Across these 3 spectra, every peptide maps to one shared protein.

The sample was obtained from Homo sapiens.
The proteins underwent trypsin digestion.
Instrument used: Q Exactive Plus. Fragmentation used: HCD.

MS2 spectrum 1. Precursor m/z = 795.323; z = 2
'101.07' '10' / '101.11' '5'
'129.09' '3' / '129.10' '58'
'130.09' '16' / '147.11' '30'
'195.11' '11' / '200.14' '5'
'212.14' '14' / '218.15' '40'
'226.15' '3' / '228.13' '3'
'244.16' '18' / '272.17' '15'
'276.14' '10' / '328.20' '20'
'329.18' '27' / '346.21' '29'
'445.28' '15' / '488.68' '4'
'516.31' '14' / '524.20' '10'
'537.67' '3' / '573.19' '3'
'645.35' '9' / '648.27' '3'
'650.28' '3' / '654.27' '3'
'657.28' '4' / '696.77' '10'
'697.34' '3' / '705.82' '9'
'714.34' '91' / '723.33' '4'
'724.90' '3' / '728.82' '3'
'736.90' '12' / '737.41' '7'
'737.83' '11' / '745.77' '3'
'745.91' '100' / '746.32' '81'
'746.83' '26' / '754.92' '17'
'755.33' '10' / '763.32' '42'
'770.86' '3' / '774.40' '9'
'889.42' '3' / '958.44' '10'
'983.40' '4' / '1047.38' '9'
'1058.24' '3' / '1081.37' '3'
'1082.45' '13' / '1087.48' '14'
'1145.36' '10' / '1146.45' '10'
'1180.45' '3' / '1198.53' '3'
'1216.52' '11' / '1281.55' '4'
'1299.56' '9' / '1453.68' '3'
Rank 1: KM[Oxidation]EES[Phospho]DEEAVQAK 0.99
What each peak is: 129.10 = y1-H2O, 763.32 = prec-CH4SO²⁺, 218.15 = y2, 147.11 = y1, 346.21 = y3, 329.18 = y3-NH3, 328.20 = y3-H2O, 130.09 = y1-NH3, 445.28 = y4, 1087.48 = y10-H3PO4, 516.31 = y5, 212.14 = b2-CH4SO, 958.44 = y9-H3PO4, 524.20 = b9-H3PO4²⁺, 1145.36 = b9, 101.07 = imm. Q, 276.14 = b2, 774.40 = y7, 645.35 = y6, 1047.38 = b9-H3PO4, 200.14 = y2-H2O, 101.11 = a1, 488.68 = b8-H3PO4²⁺, 537.67 = b8²⁺, 1180.45 = b10-CH4SO, 889.42 = y8, 1081.37 = b9-CH4SO, 573.19 = b9²⁺

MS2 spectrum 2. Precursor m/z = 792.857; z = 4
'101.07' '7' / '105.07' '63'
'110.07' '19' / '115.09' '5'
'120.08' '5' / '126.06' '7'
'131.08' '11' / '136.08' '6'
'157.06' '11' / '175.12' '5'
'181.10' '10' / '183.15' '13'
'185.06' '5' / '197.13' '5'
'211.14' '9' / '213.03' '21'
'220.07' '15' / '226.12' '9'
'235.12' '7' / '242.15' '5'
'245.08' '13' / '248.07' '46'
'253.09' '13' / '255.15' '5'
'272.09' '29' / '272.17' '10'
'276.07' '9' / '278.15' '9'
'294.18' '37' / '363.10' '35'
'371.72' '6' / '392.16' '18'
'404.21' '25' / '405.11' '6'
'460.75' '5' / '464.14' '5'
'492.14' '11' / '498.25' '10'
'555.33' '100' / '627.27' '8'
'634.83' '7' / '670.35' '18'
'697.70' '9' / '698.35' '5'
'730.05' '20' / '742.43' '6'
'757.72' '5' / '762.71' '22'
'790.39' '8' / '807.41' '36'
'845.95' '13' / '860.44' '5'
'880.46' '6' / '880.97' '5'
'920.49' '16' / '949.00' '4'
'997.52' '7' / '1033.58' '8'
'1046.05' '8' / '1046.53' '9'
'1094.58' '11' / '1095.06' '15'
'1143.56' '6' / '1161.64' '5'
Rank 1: SC[Carbamidomethyl]DEPLT[Phospho]PPPHS[Phospho]PTSMLQLIHDPVSPR 0.95
What each peak is: 555.33 = y5, 248.07 = b2, 807.41 = y7, 363.10 = b3, 404.21 = y7²⁺, 762.71 = y20³⁺, 110.07 = imm. H, 670.35 = y6, 392.16 = internal-PLT[Phospho], 920.49 = y8, 220.07 = a2, 245.08 = internal-DE, 183.15 = internal-PL-CO, 253.09 = internal-HD, 845.95 = y15²⁺, 492.14 = b4, 1094.58 = y20-H3PO4²⁺, 272.17 = y2, 276.07 = internal-C[Carbamidomethyl]D, 211.14 = internal-PL, 790.39 = y7-NH3, 1046.05 = y19-H3PO4²⁺, 1033.58 = y9, 235.12 = internal-PH, 101.07 = imm. Q, 997.52 = y18-H3PO4²⁺, 880.46 = y16-H3PO4²⁺, 1143.56 = y20²⁺, 405.11 = internal-C[Carbamidomethyl]DE, 175.12 = y1, 460.75 = y8²⁺, 1161.64 = y10, 255.15 = y2-NH3, 197.13 = internal-PV, 242.15 = internal-LQ, 464.14 = a4

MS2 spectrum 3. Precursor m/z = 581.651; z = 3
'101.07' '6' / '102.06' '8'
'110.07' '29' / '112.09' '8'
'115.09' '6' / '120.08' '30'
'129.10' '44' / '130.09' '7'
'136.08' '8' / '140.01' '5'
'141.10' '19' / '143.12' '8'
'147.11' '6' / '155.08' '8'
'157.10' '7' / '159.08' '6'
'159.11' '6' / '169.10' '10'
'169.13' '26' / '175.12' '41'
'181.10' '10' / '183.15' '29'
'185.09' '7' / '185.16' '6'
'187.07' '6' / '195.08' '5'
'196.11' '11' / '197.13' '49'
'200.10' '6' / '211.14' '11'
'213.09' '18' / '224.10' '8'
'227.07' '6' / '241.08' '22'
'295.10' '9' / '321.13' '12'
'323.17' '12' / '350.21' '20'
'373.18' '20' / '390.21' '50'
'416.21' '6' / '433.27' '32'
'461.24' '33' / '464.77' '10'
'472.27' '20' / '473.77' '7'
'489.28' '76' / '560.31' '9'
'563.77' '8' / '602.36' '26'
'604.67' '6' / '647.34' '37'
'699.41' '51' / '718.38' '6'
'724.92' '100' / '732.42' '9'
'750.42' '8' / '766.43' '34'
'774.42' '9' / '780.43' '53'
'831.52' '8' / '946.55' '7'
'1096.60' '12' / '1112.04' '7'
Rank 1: LT[Phospho]PVRPAAASPIVSGAR 0.99
What each peak is: 724.92 = y15²⁺, 489.28 = y5, 699.41 = y7, 390.21 = y4, 197.13 = b2-H3PO4, 175.12 = y1, 766.43 = y16-H3PO4²⁺, 183.15 = internal-PI-CO, 602.36 = y6, 350.21 = y7²⁺, 373.18 = y4-NH3, 141.10 = internal-PA-CO, 1096.60 = y12, 211.14 = internal-PI, 169.10 = internal-PA, 295.10 = b2, 112.09 = imm. R-NH3, 946.55 = b10-H3PO4, 185.09 = internal-SP, 157.10 = internal-SP-CO, 473.77 = b10-H3PO4²⁺, 159.08 = internal-AS

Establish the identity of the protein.
Lysine-specific demethylase 2A (KDM2A, Q9Y2K7).

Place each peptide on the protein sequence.
LTPVRPAAASPIVSGAR (549-565), KMEESDEEAVQAK (688-700), SCDEPLTPPPHSPTSMLQLIHDPVSPR (707-733).

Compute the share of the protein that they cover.
Sequence coverage is 5% (57 of 1162 residues).